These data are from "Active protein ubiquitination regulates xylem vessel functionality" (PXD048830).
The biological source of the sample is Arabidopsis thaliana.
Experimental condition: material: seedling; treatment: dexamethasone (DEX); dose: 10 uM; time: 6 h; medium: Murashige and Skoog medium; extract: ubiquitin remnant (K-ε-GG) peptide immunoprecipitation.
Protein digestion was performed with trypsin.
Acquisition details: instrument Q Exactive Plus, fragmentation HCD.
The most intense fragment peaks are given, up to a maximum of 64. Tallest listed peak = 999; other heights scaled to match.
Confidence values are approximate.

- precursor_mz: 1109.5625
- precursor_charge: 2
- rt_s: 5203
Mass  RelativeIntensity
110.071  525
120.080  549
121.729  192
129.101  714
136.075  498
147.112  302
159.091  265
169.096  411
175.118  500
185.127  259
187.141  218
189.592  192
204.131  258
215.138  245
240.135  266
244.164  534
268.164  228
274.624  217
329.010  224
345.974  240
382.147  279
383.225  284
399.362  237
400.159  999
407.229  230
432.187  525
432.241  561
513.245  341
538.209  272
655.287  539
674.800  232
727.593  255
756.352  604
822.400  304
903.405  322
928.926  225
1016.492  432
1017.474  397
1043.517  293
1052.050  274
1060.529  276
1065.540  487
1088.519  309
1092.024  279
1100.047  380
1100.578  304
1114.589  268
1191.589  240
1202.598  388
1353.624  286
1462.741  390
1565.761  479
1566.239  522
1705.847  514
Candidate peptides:
1. DFHIGWFIHPLVYGEYPK 99%
Mods: none | Elemental formula: C111H148N24O25 | Matched intensity: 46% | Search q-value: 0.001 | Order not shown by the fragments: F2-H3, G5-W6, P10-V12, Y13-E15
Fragment matches: 400.159 (b3) | 129.101 (y1-H2O) | 756.352 (b6) | 120.080 (F immonium) | 244.164 (y2) | 110.071 (H immonium) | 1705.847 (y14) | 136.075 (Y immonium) | 1065.540 (y9) | 1016.492 (b8) | 1462.741 (b12) | 1202.598 (y10) | 513.245 (b4) | 903.405 (b7) | 147.112 (y1) | 1043.517 (y17-NH3++) | 382.147 (b3-H2O) | 1052.050 (y17++) | 159.091 (W immonium) | 407.229 (y3)